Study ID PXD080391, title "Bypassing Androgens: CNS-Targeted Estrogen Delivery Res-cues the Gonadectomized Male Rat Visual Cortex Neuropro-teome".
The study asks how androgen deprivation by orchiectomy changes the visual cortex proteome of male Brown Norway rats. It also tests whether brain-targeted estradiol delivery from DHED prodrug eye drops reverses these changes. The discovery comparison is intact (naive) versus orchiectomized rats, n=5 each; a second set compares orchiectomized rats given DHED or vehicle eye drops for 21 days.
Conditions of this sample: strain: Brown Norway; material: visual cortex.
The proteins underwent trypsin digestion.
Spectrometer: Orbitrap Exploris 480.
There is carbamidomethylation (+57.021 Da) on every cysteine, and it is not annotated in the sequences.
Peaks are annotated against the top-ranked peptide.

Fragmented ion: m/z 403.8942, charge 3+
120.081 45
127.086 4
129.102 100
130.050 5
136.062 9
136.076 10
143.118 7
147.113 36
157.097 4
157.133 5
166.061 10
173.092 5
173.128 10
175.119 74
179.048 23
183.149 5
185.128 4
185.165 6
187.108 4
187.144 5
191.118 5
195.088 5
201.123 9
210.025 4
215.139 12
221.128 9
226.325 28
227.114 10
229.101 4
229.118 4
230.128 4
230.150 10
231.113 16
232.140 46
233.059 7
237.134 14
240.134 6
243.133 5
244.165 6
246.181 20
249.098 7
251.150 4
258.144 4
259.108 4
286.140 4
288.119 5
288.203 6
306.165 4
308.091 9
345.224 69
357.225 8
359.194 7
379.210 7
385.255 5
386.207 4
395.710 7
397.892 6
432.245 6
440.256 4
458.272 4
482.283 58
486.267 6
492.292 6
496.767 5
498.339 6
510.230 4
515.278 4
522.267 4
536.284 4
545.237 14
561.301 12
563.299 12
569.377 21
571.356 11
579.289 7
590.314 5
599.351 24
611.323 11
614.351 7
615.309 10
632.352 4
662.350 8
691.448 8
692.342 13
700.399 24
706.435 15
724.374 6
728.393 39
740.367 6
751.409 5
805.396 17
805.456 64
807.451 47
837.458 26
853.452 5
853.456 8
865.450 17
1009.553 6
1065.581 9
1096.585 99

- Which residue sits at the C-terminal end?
  R (arginine).

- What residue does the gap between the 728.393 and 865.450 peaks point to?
  The separation is 137.057, consistent with histidine (H) at residue mass 137.059.

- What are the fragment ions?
  y(1)+: 175.119
y(2)+: 232.140
y(3)+: 345.224
y(4)+: 482.283
y(5)+: 611.323
y(5)++: 306.165
y(6)+: 740.367
y(7)+: 853.452
y(8)+: 1009.553
y(9)+: 1096.585
b(2)+: 201.123
b(3)+: 357.225
b(5)+: 599.351
b(6)+: 728.393
b(7)+: 865.450
y(8)-NH3++: 496.767
a(2)+: 173.128
a(5)+: 571.356
a(6)+: 700.399
a(7)+: 837.458
prec-H2O+++: 397.892
internal-SRLE: 486.267

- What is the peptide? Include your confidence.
  ISRLEEHLGR
Assignment confidence: 99%

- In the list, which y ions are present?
  y1, y2, y3, y4, y5, y6, y7, y8 and y9.

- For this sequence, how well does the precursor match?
  The theoretical m/z is 403.8948, which gives an error of -1.5 ppm.

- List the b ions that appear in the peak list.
  b2, b3, b5, b6 and b7.

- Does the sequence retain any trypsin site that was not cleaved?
  1 altogether: after R3.